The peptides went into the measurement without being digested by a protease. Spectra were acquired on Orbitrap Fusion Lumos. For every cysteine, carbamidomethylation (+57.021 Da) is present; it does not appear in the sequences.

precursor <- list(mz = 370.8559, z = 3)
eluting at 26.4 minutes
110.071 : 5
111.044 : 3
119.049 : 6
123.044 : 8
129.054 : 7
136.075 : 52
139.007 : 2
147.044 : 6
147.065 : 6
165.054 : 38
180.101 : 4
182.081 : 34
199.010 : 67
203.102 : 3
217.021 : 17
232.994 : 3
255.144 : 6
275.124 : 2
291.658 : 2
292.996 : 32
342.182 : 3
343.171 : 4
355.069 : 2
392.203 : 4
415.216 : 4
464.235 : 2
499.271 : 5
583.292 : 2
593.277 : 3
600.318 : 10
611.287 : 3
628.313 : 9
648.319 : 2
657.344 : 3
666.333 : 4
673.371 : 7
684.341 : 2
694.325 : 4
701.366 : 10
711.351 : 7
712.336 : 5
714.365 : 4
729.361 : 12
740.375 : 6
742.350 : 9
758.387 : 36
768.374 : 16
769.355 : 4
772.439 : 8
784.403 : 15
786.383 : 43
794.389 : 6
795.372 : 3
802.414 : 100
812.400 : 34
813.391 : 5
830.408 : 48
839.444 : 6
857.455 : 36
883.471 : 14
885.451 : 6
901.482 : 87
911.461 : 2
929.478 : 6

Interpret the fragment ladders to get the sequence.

At charge 3+, a precursor m/z of 370.8559 gives a neutral mass of 1109.546 Da.

Beginning at a proton (1.007), read the b ions from the N-terminus:
b? 343.171: +342.164 = maybe R + W; order not shown
b? 499.271: +156.100 = R
b? 628.313: +129.042 = E
b? 729.361: +101.048 = T
b? 830.408: +101.047 = T
b? 929.478: +99.070 = V
(MH+ - H2O) less the final b ion: 163.06 = Y

So far the sequence reads (342.164 Da)RETTVY, with masses in place of the unread parts.

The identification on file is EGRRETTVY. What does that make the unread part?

342.164 Da is EGR, whose residues add up to 342.165.
The peptide's calculated mass is 1109.547 Da.

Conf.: very high
Annotated peaks: Y immonium at 136.08, y1 at 182.08, b3 at 343.17, b4 at 499.27, a5 at 600.32, b5-NH3 at 611.29, b5 at 628.31, a6 at 701.37, b6-H2O at 711.35, b6-NH3 at 712.34, b6 at 729.36, a7 at 802.41, b7-H2O at 812.40, b7 at 830.41, a8 at 901.48, b8-H2O at 911.46, b8 at 929.48